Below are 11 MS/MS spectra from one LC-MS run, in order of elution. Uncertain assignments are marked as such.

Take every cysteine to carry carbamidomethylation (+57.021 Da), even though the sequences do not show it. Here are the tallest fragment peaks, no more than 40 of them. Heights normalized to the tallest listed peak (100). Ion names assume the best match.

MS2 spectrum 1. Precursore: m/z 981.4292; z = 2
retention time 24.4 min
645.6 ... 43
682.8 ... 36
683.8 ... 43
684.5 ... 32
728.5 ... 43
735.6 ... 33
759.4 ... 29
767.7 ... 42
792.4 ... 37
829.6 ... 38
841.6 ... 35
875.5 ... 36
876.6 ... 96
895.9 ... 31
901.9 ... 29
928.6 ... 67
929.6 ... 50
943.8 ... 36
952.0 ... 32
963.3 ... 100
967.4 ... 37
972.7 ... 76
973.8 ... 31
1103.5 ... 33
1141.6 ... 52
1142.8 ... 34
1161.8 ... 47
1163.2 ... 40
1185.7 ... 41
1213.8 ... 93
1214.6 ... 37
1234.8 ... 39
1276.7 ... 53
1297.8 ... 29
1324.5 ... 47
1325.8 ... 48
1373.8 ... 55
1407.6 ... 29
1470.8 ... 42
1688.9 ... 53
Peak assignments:
y6: 728.5
y7 +I: 841.6
y8 +S: 928.6
y11 +PMG: 1213.8
y12 +C: 1373.8
y15 +SEV: 1688.9
b11: 1234.8
precursor-H2O++: 972.7
y8 isotope: 929.6
y11 isotope: 1214.6
Best candidate: LCSEVCPMGSISHDDVR
Posterior probability: 0.90

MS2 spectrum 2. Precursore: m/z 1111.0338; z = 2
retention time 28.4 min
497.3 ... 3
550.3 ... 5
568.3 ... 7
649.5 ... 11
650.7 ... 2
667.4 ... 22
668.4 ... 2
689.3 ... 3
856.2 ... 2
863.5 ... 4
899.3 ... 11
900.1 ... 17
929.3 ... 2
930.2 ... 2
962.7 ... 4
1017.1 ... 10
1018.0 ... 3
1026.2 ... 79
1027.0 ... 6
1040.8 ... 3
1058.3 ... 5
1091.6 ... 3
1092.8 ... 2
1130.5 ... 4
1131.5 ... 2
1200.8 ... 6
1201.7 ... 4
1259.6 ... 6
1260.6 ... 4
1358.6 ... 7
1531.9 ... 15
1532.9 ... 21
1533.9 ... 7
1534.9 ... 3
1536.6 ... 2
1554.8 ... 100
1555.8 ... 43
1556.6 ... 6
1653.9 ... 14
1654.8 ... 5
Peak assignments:
y10: 1130.5
y11 +E: 1259.6
y12 +V: 1358.6
y14 +PV: 1554.8
y15 +V: 1653.9
y19++: 1026.2
b5: 497.3
b6 +A: 568.3
b7 +V: 667.4
b9 +PV: 863.5
b10 +V: 962.7
b11 +E: 1091.6
y19-H2O++: 1017.1
b6-H2O: 550.3
b7-H2O: 649.5
b7-H2O isotope: 650.7
b7 isotope: 668.4
y10 isotope: 1131.5
y11 isotope: 1260.6
y14 isotope: 1555.8
y15 isotope: 1654.8
Best candidate: VAPQTAVPVVENCGTGMDTFK
Posterior probability: 0.90

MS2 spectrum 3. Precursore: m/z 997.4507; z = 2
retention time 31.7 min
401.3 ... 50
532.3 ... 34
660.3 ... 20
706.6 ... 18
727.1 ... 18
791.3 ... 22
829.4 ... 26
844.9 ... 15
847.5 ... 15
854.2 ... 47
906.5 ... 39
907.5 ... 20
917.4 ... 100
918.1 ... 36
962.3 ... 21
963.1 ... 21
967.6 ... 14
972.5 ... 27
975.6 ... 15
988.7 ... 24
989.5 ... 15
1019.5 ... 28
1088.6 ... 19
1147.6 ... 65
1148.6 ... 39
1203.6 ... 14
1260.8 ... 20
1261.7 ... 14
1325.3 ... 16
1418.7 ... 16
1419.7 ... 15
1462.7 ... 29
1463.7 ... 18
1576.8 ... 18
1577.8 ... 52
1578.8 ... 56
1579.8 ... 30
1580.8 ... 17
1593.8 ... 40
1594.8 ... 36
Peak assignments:
y3 +PER: 401.3
y4 +M: 532.3
y5 +Q: 660.3
y6 +M: 791.3
y7 +D: 906.5
y8 +L: 1019.5
y9 +Q: 1147.6
y10 +I: 1260.8
y12 +GT: 1418.7
y13 +C: 1578.8
y14++ +Q: 854.2
b7: 847.5
b8 +Q: 975.6
b9 +L: 1088.6
b10 +D: 1203.6
b12 +MQ: 1462.7
b13 +M: 1593.8
y14-H2O++: 844.9
b7-H2O: 829.4
b13-NH3: 1576.8
precursor-H2O++: 988.7
y7 isotope: 907.5
y9 isotope: 1148.6
y10 isotope: 1261.7
y12 isotope: 1419.7
b12 isotope: 1463.7
y13 isotope: 1579.8
b13 isotope: 1594.8
Best candidate: TWQCGTIQLDMQMPER
Posterior probability: 0.99

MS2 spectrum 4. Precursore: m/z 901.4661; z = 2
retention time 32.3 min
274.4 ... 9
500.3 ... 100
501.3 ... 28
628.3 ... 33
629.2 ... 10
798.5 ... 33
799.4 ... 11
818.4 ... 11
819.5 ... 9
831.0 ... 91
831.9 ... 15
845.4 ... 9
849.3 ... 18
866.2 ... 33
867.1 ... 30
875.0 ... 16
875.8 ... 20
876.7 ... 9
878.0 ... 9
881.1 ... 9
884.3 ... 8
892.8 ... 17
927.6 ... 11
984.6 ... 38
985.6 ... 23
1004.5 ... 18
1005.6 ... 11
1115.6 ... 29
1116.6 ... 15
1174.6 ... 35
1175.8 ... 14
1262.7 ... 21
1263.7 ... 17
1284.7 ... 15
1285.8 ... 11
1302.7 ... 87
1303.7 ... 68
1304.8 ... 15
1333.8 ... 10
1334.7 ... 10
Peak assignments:
y2 +VR: 274.4
y4 +PE: 500.3
y5 +Q: 628.3
y7 +GL: 798.5
y8 +E: 927.6
y9 +G: 984.6
y10 +M: 1115.6
y11 +F: 1262.7
y12 +A: 1333.8
b8: 818.4
b10 +GE: 1004.5
b12 +GL: 1174.6
b13 +Q: 1302.7
b13-H2O: 1284.7
precursor-H2O++: 892.8
y4 isotope: 501.3
y5 isotope: 629.2
y7 isotope: 799.4
y9 isotope: 985.6
b10 isotope: 1005.6
y10 isotope: 1116.6
b12 isotope: 1175.8
y11 isotope: 1263.7
b13-H2O isotope: 1285.8
b13 isotope: 1303.7
Best candidate: IGVAQAFMGEGLQPEVR
Posterior probability: 0.99

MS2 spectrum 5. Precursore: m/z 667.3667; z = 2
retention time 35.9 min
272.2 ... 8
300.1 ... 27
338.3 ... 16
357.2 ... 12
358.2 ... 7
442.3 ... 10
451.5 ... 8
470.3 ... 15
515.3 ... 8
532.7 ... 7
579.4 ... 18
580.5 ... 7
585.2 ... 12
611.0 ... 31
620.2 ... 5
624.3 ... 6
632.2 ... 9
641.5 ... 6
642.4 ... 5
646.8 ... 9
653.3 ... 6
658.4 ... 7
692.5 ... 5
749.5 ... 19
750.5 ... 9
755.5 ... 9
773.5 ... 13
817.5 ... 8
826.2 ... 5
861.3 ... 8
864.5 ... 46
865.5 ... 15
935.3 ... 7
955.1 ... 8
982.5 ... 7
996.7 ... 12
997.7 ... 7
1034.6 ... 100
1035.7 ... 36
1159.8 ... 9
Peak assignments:
y2 +YR: 338.3
y3 +L: 451.5
y4 +Q: 579.4
y5 +I: 692.5
y6 +G: 749.5
y7 +D: 864.5
y9 +GL: 1034.6
y10++ +W: 611.0
b2 +IW: 300.1
b3 +G: 357.2
b4 +L: 470.3
b5 +D: 585.2
b7 +GI: 755.5
b9 +QL: 996.7
b10 +Y: 1159.8
b6-H2O: 624.3
a2: 272.2
a4: 442.3
precursor-H2O++: 658.4
y4 isotope: 580.5
y6 isotope: 750.5
b9 isotope: 997.7
y9 isotope: 1035.7
Best candidate: IWGLDGIQLYR
Posterior probability: 0.99

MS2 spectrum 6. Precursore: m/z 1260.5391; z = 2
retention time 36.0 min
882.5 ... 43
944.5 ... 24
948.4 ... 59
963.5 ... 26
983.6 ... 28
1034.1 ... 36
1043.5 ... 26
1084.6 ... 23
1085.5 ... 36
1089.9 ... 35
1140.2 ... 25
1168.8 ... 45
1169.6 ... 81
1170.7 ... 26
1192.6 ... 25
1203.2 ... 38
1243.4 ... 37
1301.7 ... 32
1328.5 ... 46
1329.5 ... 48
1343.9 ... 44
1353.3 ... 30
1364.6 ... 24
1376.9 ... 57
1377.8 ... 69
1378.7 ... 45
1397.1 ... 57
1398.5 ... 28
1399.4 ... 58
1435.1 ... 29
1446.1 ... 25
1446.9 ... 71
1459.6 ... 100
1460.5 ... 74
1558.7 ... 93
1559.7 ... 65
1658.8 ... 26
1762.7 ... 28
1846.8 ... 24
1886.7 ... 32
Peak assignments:
y7: 882.5
y8 +T: 983.6
y9 +T: 1084.6
y11 +DE: 1328.5
y12 +M: 1459.6
y13 +V: 1558.7
y20++: 1089.9
b13: 1192.6
b11-H2O: 944.5
b12-H2O: 1043.5
y11 isotope: 1329.5
y12 isotope: 1460.5
y13 isotope: 1559.7
Best candidate: TGAIMGSGGMVVMDETTCMVDMAR
Posterior probability: 0.90

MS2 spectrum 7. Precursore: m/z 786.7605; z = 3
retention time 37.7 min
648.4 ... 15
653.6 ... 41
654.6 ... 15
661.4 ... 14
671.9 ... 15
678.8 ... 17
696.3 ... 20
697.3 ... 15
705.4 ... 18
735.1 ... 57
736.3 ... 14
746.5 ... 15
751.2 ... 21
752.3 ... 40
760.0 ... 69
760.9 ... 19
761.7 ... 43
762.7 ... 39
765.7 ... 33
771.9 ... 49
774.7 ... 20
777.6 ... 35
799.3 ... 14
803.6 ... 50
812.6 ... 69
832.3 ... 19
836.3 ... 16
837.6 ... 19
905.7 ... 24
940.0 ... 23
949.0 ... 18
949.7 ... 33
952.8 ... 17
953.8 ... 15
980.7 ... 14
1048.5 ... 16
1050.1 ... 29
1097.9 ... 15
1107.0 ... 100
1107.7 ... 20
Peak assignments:
y7: 735.1
y8 +T: 836.3
y10 +VL: 1048.5
y17++: 837.6
b14++: 705.4
b15++ +L: 761.7
b16++ +T: 812.6
b18++ +GE: 905.7
b19++ +S: 949.0
b21++ +MA: 1050.1
b22++ +I: 1107.0
y7 isotope: 736.3
Best candidate: LRDQDGVVAIVGSVLTGESMAIK
Posterior probability: 0.90

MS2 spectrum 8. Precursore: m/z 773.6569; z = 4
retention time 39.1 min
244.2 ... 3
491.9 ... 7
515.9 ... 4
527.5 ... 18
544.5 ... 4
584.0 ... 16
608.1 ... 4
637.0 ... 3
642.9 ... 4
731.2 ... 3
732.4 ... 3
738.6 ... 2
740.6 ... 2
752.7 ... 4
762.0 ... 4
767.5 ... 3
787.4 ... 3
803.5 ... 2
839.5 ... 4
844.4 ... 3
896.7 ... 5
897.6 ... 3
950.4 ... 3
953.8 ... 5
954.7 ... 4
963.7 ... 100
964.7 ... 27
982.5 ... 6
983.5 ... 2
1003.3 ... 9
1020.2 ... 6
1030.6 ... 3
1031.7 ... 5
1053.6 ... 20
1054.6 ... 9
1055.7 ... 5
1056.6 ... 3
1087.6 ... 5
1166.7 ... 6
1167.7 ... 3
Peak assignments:
y2 +PK: 244.2
y9: 1030.6
y9++: 515.9
y10 +G: 1087.6
y10++: 544.5
y17++: 963.7
y18++ +L: 1020.2
b10: 982.5
b11 +A: 1053.6
b11++: 527.5
b12 +L: 1166.7
b12++: 584.0
b18++: 953.8
b19++ +V: 1003.3
b20++ +G: 1031.7
b10 isotope: 983.5
b11 isotope: 1054.6
b12 isotope: 1167.7
Best candidate: VAVLQGDVAEALPDWEVIVGPTEAM(+15.99)QIPK
Posterior probability: 0.60
Not ruled out: other 0.40

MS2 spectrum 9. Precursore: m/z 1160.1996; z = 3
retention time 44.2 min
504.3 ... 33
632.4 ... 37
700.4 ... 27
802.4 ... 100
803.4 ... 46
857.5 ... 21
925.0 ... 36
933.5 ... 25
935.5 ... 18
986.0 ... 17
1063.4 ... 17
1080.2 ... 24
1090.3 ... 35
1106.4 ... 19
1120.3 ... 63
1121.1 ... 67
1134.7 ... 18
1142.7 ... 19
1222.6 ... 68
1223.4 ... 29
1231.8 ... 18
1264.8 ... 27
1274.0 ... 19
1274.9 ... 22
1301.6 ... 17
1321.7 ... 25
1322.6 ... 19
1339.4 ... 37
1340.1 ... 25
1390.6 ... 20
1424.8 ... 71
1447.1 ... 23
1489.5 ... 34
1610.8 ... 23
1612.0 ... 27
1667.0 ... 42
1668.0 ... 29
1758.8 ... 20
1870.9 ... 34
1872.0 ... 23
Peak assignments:
y4: 504.3
y5 +Q: 632.4
y7 +GL: 802.4
y8 +M: 933.5
y10 +CE: 1222.6
y11 +V: 1321.7
y24++: 1390.6
y25++ +L: 1447.1
b7: 700.4
b15: 1610.8
b17 +FL: 1870.9
b23++: 1274.0
b24++ +M: 1339.4
b30++: 1667.0
b21-H2O++: 1120.3
b23-H2O++: 1264.8
y7 isotope: 803.4
y10 isotope: 1223.4
y11 isotope: 1322.6
b15 isotope: 1612.0
b17 isotope: 1872.0
Best candidate: DLGSTILCCTPSYAAFLGETVCEMGLQDEIK
Posterior probability: 0.90

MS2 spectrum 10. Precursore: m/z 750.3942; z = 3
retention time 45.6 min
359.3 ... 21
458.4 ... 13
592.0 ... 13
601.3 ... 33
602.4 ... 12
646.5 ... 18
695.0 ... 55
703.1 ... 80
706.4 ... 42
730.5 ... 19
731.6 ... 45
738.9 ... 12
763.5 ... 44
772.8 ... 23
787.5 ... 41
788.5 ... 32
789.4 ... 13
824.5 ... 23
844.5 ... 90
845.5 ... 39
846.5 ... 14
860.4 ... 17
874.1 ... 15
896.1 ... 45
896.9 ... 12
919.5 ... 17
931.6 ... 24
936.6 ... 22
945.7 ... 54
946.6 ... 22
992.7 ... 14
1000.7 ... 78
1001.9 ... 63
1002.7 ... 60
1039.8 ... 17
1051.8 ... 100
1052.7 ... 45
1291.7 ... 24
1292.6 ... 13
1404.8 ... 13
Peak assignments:
y3 +IVK: 359.3
y4 +V: 458.4
y8: 787.5
y9 +G: 844.5
y14++: 695.0
y17++ +STA: 824.5
y18++ +V: 874.1
y21++ +AME: 1039.8
b6: 601.3
b9 +STA: 860.4
b10 +A: 931.6
b13 +SCL: 1291.7
b13++: 646.5
b14 +I: 1404.8
b14++: 703.1
b15++ +G: 731.6
b19++: 896.1
b20++ +V: 945.7
b22++ +IV: 1051.8
b20-H2O++: 936.6
y7 or y15++: 730.5
b6 isotope: 602.4
y9 isotope: 845.5
b13 isotope: 1292.6
Best candidate: GIAMEVSTAASCLIGGSNAVIVK with an M+1 precursor
Posterior probability: 0.90

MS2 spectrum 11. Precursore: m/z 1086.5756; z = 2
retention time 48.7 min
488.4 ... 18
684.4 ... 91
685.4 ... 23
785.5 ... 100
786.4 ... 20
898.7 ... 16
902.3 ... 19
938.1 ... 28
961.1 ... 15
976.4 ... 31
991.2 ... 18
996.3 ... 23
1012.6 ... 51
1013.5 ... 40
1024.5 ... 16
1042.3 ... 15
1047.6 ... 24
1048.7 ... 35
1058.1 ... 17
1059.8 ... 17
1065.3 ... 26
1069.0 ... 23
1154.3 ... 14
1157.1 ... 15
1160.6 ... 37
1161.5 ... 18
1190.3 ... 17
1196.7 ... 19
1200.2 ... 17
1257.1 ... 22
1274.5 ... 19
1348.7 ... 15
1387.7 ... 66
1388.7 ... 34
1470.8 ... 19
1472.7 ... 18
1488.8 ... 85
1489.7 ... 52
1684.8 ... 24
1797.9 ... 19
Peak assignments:
y4: 488.4
y6 +PV: 684.4
y7 +T: 785.5
y8 +I: 898.7
y9 +N: 1012.6
y11 +LA: 1196.7
b9: 976.4
b11 +LA: 1160.6
b12 +N: 1274.5
b13 +I: 1387.7
b14 +T: 1488.8
b16 +PV: 1684.8
b17 +L: 1797.9
b14-H2O: 1470.8
y6 isotope: 685.4
y7 isotope: 786.4
y9 isotope: 1013.5
b11 isotope: 1161.5
b13 isotope: 1388.7
b14 isotope: 1489.7
Best candidate: DALEAFEEALANITPVLEVK
Posterior probability: 0.90

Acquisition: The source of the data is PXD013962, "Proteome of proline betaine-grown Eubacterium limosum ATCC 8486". The sample comes from Eubacterium limosum. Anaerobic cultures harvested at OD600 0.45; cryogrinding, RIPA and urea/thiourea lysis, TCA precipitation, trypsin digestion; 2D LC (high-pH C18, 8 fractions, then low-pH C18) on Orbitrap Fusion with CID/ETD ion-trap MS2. The sample: strain: ATCC 8486; material: cells; medium: defined medium with 50 mM proline betaine; treatment: growth substrate proline betaine. Digest: trypsin. Acquired on Orbitrap Fusion. Fragments were measured at unit resolution, so match them within 0.5 m/z.